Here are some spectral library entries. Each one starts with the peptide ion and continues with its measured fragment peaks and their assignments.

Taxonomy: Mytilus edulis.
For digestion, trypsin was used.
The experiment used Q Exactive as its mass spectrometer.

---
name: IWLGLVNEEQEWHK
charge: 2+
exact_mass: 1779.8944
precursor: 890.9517
peak_list:
- [1481.712, 431]
- [1369.654, 605, "y11+ 13C"]
- [1368.649, 583, "y11+"]
- [1337.625, 124]
- [1269.524, 358]
- [1249.591, 151]
- [1223.615, 182]
- [1223.132, 183]
- [1222.613, 149]
- [1212.490, 165]
- [1198.547, 551, "y9+"]
- [1130.080, 206]
- [1116.487, 130]
- [1099.480, 733, "y8+"]
- [1097.470, 179]
- [1082.481, 139]
- [1066.550, 424]
- [1066.066, 138]
- [1015.539, 333]
- [1007.533, 200]
- [1006.513, 141]
- [989.493, 113]
- [952.004, 414]
- [950.397, 195]
- [907.451, 118]
- [857.411, 120]
- [835.430, 127]
- [795.043, 129]
- [786.906, 161]
- [695.300, 111]
- [672.303, 148]
- [631.247, 108]
- [622.327, 133]
- [599.284, 111]
- [557.785, 100]
- [492.014, 99]
- [485.244, 124]
- [484.247, 99]
- [470.256, 156]
- [442.277, 119]
- [416.260, 370]
- [397.277, 102]
- [395.205, 151]
- [393.215, 142]
- [357.189, 107, "int WLG"]
- [300.170, 1000, "b2+"]
- [288.137, 120]
- [284.197, 125, "int LGL"]
- [284.171, 130, "y2+"]
- [272.175, 750, "a2+"]
- [266.161, 106, "y2-H2O+"]
- [260.141, 203]
- [244.093, 183]
- [226.082, 115]
- [213.087, 134]
- [199.180, 230]
- [175.118, 187]
- [159.091, 464, "imm W"]
- [147.112, 171, "y1+"]
- [141.102, 716]
- [138.054, 116]
- [136.075, 551]
- [129.102, 391, "y1-H2O+"]
- [129.066, 109]
How sure: firm

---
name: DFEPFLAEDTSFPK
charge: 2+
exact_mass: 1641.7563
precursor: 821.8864
peak_list:
- [1476.783, 113]
- [1252.619, 355, "y11+ 13C"]
- [1251.620, 297, "y11+"]
- [1154.565, 170, "y10+"]
- [1111.532, 562]
- [1040.502, 348]
- [1007.502, 337, "y9+"]
- [952.472, 184]
- [939.461, 172]
- [894.421, 566, "y8+"]
- [883.409, 130]
- [882.439, 165]
- [805.417, 160]
- [678.390, 102]
- [584.263, 105]
- [579.308, 119, "y5+"]
- [550.178, 93]
- [487.200, 117]
- [403.152, 94]
- [356.145, 85]
- [329.125, 82]
- [320.159, 123]
- [318.469, 71]
- [286.141, 71]
- [278.115, 80]
- [263.102, 195, "b2+"]
- [259.090, 143]
- [253.093, 79]
- [245.127, 178]
- [245.075, 90]
- [244.165, 442, "y2+"]
- [238.119, 136]
- [235.106, 1000, "a2+"]
- [231.097, 111]
- [229.117, 129]
- [228.134, 180]
- [227.102, 90]
- [217.132, 429]
- [216.096, 76]
- [215.138, 156]
- [212.102, 108]
- [211.143, 67]
- [201.122, 106]
- [200.139, 117]
- [197.128, 79]
- [187.995, 68]
- [187.107, 92]
- [185.127, 95]
- [183.149, 75]
- [183.111, 75]
- [175.118, 177]
- [173.091, 74]
- [171.113, 132]
- [167.081, 67]
- [159.091, 108]
- [155.081, 76]
- [147.112, 133, "y1+"]
- [143.117, 128]
- [141.102, 89]
- [141.065, 114]
- [136.075, 330]
- [130.086, 99, "y1-NH3+"]
- [129.102, 375, "y1-H2O+"]
- [120.080, 725, "imm F"]
How sure: firm

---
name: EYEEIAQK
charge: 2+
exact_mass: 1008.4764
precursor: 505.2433
peak_list:
- [856.513, 91]
- [717.378, 190, "y6+"]
- [699.365, 87, "y6-H2O+"]
- [696.328, 94]
- [681.351, 36]
- [630.307, 44]
- [625.283, 34]
- [612.307, 159]
- [589.329, 40]
- [588.336, 171, "y5+"]
- [570.324, 81, "y5-H2O+"]
- [459.293, 250, "y4+"]
- [404.143, 95, "b3-H2O+"]
- [381.222, 37]
- [354.164, 38]
- [353.145, 38]
- [346.208, 431, "y3+"]
- [331.197, 50]
- [326.168, 46]
- [321.158, 102]
- [313.185, 38, "int IAQ"]
- [311.169, 36]
- [294.182, 35]
- [275.169, 139, "y2+"]
- [275.102, 173, "b2-H2O+"]
- [265.117, 401, "a2+"]
- [259.092, 219, "int EE"]
- [258.144, 200, "y2-NH3+"]
- [257.160, 83, "y2-H2O+"]
- [247.107, 767]
- [244.165, 124]
- [241.082, 177, "int EE-H2O"]
- [240.133, 36]
- [226.118, 37]
- [207.112, 90]
- [202.085, 43]
- [200.102, 209, "int AQ"]
- [197.128, 47]
- [189.087, 34]
- [185.127, 39, "int IA"]
- [183.076, 89]
- [175.118, 150]
- [169.133, 86]
- [147.112, 408, "y1+"]
- [141.102, 35]
- [136.075, 839, "imm Y"]
- [133.043, 150]
- [130.086, 223, "y1-NH3+"]
- [129.102, 657, "y1-H2O+"]
- [129.065, 33]
- [124.039, 34]
- [120.081, 201]
- [119.049, 88]
- [110.072, 169]
- [102.055, 473, "a1+"]
- [101.071, 174, "imm Q"]
- [89.071, 55]
- [88.039, 51]
- [86.097, 1000, "imm L/I"]
- [84.081, 435, "imm K-NH3"]
- [84.045, 425, "imm E-H2O"]
- [74.060, 81]
- [72.081, 201]
- [70.066, 304]
How sure: firm

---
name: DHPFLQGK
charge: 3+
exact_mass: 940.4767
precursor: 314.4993
peak_list:
- [525.312, 64]
- [515.331, 38]
- [497.212, 151, "b4+"]
- [482.216, 40]
- [479.200, 27, "b4-H2O+"]
- [469.217, 109, "a4+"]
- [451.205, 22]
- [445.275, 20, "y4+"]
- [416.260, 36]
- [402.244, 399]
- [401.286, 67]
- [385.217, 27]
- [350.144, 138, "b3+"]
- [335.148, 21]
- [332.193, 37, "y3+"]
- [332.134, 45, "b3-H2O+"]
- [298.163, 87]
- [289.160, 258]
- [288.201, 26]
- [272.135, 29]
- [269.143, 42]
- [263.159, 41]
- [263.113, 80]
- [253.092, 477, "b2+"]
- [245.128, 32, "int PF"]
- [236.066, 67]
- [235.113, 102]
- [235.082, 34, "b2-H2O+"]
- [232.140, 29]
- [228.133, 47]
- [225.098, 57, "a2+"]
- [217.133, 91, "int PF-CO"]
- [215.113, 25]
- [204.133, 173, "y2+"]
- [200.139, 297]
- [199.180, 30]
- [187.107, 27, "y2-NH3+"]
- [186.122, 40, "y2-H2O+"]
- [186.086, 28, "int QG"]
- [185.164, 37]
- [183.112, 86]
- [175.118, 111]
- [173.128, 22]
- [168.076, 69]
- [158.092, 43, "int QG-CO"]
- [155.117, 70]
- [147.112, 153, "y1+"]
- [143.117, 25]
- [141.101, 36]
- [140.081, 31]
- [136.075, 41]
- [130.086, 127, "y1-NH3+"]
- [129.102, 263, "y1-H2O+"]
- [120.080, 242, "imm F"]
- [115.086, 64]
- [110.071, 59, "imm H"]
- [101.107, 20, "imm K"]
- [101.071, 90, "imm Q"]
- [88.039, 62, "a1+"]
- [86.096, 1000, "imm L/I"]
- [84.081, 310, "imm K-NH3"]
- [84.045, 154, "imm Q-NH3"]
- [72.081, 72]
- [70.065, 153, "imm P"]
How sure: firm